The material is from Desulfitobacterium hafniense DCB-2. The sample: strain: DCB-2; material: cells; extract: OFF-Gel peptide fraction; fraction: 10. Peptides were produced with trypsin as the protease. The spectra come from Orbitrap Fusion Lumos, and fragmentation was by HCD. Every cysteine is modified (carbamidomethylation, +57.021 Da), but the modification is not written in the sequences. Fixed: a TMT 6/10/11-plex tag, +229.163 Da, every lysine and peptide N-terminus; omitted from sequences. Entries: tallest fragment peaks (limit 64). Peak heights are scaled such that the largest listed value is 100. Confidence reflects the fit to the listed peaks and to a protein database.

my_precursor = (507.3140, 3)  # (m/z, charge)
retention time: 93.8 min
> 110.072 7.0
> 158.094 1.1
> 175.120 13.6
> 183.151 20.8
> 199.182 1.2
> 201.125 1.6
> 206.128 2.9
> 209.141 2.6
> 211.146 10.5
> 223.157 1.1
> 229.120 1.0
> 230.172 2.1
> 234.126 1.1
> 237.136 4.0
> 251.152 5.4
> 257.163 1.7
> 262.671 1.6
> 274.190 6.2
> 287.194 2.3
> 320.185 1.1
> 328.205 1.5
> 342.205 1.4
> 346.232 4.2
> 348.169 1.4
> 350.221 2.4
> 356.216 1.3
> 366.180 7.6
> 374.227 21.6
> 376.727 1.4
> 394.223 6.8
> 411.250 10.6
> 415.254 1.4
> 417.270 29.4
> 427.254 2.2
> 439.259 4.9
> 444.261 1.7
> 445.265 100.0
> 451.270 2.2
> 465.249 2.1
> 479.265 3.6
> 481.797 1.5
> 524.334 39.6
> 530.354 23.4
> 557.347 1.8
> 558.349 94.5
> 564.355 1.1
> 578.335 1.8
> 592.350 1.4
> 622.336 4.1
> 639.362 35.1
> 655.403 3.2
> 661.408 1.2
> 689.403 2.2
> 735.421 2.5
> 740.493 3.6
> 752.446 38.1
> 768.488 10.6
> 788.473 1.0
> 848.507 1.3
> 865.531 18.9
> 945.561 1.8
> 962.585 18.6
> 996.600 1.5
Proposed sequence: GSAIPLIDLHVR
Match confidence: secure, 99%
Competing matches: none
PTMs: only the fixed ones; Monoisotopic mass: 1518.9085 Da; Explained intensity: 97%; Bond coverage: 11 of 11; Protein match: CheW protein (Dhaf_4120, B8FTN7); Protein's organism: Desulfitobacterium hafniense
Peak identities: H immonium (110.072); y1-NH3 (158.094); y1 (175.120); int. IP-CO (183.151); int. ID-CO (201.125); y3^2+ (206.128); int. HV-CO (209.141); int. IP (211.146); int. LH-CO (223.157); int. ID (229.120); tag ion (230.172); int. HV (237.136); int. LH (251.152); y2-NH3 (257.163); y4^2+ (262.671); y2 (274.190); b1 (287.194); y5^2+ (320.185); int. LID (342.205); a2 (346.232); int. LHV (350.221); b2-H2O (356.216); int. DLH (366.180); b2 (374.227); y6^2+ (376.727); y3-NH3 (394.223); y3 (411.250); a3 (417.270); b3-H2O (427.254); int. PLID (439.259); b3 (445.265); int. DLHV (465.249); int. IDLH (479.265); y8^2+ (481.797); y4 (524.334); a4 (530.354); b4 (558.349); y5-NH3 (622.336); y5 (639.362); b5 (655.403); int. PLIDLH (689.403); y6-NH3 (735.421); a6 (740.493); y6 (752.446); b6 (768.488); y7-NH3 (848.507); y7 (865.531); y8-NH3 (945.561); y8 (962.585); b8 (996.600)